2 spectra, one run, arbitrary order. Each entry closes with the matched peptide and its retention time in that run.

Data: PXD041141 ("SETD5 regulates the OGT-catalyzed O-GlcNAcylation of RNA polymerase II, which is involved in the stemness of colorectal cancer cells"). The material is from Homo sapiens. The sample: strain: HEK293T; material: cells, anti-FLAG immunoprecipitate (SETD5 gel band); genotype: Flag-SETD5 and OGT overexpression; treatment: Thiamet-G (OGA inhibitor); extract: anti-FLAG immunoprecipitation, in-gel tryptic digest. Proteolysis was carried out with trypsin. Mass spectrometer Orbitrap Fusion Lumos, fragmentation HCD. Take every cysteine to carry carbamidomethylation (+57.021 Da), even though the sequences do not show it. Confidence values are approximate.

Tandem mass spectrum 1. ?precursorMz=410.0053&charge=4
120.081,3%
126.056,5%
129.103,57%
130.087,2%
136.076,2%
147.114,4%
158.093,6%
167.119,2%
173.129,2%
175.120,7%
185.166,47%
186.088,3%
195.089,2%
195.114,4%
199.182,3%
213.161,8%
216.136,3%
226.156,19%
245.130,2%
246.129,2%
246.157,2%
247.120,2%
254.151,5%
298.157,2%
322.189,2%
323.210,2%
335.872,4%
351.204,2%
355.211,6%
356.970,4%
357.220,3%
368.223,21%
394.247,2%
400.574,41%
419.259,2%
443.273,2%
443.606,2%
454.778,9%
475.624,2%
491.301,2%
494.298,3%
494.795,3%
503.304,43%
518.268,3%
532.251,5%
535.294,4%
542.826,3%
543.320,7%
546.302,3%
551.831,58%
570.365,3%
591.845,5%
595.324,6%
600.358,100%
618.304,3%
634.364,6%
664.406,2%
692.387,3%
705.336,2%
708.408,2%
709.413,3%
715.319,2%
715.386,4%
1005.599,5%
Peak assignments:
| m/z | ion |
|---|---|
| 167.12 | PP-28 internal |
| 185.17 | a2 |
| 195.11 | PP internal |
| 213.16 | b2 |
| 226.16 | PK internal |
| 323.21 | PKP internal |
| 335.87 | y9(3+) |
| 355.21 | y6(2+) |
| 356.97 | y13(4+) |
| 357.22 | y13(4+)+i |
| 368.22 | y10(3+) |
| 394.25 | PPAK internal |
| 400.57 | y11(3+) |
| 419.26 | y7(2+) |
| 443.27 | y12(3+) |
| 443.61 | y12(3+)+i |
| 454.78 | y8(2+) |
| 475.62 | y13(3+) |
| 491.30 | PPPAK internal |
| 494.30 | y9-18(2+) |
| 494.80 | y9-17(2+) |
| 503.30 | y9(2+) |
| 542.83 | y10-18(2+) |
| 543.32 | y10-17(2+) |
| 551.83 | y10(2+) |
| 591.85 | y11-17(2+) |
| 600.36 | y11(2+) |
| 664.41 | y12(2+) |
| 692.39 | y6-17 |
| 709.41 | y6 |
| 1005.60 | y9 |
Best match: LVPKPPPAKPSRPRP (confident)
Elution time: 10.0 minutes

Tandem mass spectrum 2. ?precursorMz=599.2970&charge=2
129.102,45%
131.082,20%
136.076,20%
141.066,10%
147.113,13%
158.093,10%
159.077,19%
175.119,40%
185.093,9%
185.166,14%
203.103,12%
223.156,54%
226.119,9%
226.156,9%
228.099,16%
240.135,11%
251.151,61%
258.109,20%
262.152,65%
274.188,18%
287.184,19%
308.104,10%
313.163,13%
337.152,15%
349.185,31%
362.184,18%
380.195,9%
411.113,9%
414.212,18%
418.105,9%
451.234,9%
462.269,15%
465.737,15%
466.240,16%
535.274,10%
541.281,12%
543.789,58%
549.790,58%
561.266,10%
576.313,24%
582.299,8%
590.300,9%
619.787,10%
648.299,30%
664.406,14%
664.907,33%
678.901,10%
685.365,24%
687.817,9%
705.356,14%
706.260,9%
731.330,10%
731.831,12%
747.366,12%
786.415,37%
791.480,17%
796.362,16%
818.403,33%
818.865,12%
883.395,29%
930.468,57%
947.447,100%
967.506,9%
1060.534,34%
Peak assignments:
| m/z | ion |
|---|---|
| 158.09 | y1-17 |
| 175.12 | y1 |
| 223.16 | a2 |
| 251.15 | b2 |
| 262.15 | y2 |
| 362.18 | b3-18 |
| 380.20 | b3 |
| 451.23 | b4 |
| 561.27 | y5 |
| 590.30 | precursor-18(2+) |
| 648.30 | y6 |
| 747.37 | y7 |
| 818.40 | y8 |
| 947.45 | y9 |
| 1060.53 | y10 |
Best match: HLEAVSPSDSR (confident)
Elution time: 9.9 minutes